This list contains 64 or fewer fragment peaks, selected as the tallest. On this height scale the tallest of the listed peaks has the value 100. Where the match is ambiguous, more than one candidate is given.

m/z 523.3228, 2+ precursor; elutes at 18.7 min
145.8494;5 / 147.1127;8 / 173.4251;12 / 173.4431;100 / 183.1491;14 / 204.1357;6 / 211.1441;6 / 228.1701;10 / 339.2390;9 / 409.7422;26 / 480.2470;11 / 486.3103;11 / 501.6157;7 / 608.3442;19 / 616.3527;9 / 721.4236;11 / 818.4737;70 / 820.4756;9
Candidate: VKPIKFEGK
Match confidence: 99%
Calculated mass: 1044.6332 Da
Precursor error: -2.0 ppm
Bond coverage: 6 of 8
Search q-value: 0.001
Protein: lipoate--protein ligase (lplA, Q186L0)
Protein's organism: Clostridioides difficile
Peaks accounted for:
y1	147.1127
y2	204.1357
b2-NH3	211.1441
b2	228.1701
internal KPI	339.2390
y7++	409.7422
y4	480.2470
internal PIKF	486.3103
y5	608.3442
y6	721.4236
y7	818.4737

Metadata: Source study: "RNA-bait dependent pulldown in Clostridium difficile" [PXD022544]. Organism of origin: Clostridioides difficile 630. Proteolysis: trypsin. Spectra were recorded on Orbitrap Fusion using HCD fragmentation.